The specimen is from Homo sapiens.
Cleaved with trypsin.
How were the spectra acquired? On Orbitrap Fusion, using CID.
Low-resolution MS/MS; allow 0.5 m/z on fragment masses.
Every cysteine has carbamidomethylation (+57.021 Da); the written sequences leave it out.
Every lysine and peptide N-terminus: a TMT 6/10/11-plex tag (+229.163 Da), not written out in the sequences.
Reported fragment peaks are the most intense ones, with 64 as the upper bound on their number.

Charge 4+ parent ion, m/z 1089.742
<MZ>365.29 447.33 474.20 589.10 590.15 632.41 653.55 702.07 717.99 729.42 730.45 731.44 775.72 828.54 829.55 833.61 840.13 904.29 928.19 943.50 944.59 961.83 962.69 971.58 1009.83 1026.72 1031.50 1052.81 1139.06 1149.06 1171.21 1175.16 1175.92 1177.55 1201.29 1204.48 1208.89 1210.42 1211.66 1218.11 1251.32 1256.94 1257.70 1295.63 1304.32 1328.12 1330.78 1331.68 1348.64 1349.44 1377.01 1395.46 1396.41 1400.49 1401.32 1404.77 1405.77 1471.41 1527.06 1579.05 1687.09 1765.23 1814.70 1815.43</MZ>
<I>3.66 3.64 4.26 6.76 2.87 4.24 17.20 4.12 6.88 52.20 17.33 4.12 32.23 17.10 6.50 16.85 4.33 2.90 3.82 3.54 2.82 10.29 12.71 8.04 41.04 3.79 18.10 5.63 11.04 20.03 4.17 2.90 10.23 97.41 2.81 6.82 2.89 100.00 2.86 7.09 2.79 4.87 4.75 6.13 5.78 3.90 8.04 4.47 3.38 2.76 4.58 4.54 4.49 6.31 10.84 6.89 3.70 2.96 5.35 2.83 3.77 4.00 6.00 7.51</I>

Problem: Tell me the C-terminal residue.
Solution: Lysine [K].

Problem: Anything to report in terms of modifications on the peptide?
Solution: No.

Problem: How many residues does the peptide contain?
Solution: A total of 29 residues.

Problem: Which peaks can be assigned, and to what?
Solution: 447.33 y(2) | 632.41 y(4) | 729.42 y(5) | 365.29 y(5)^2 | 828.54 y(6) | 943.50 y(7) | 1330.78 y(10) | 1031.50 y(14)^2 | 474.20 b(2) | 589.10 b(3) | 833.61 b(5) | 653.55 b(7)^2 | 717.99 b(8)^2 | 775.72 b(9)^2 | 961.83 b(12)^2 | 971.58 b(18)^3 | 1009.83 b(19)^3 | 590.15 b(3) M+1 | 730.45 y(5) M+1 | 829.55 y(6) M+1 | 1331.68 y(10) M+1

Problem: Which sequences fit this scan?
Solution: EDDEDKDEDEEDEEDKEEDEEEDVPGQAK, probability 0.99

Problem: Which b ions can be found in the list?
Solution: b2, b3, b5, b7, b8, b9, b12, b18 and b19.

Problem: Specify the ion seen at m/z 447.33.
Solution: The peak at m/z 447.33 belongs to y(2), i.e. the last 2 residues (AK), charge 1+.

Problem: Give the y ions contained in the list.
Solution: y2, y4, y5, y6, y7, y10 and y14.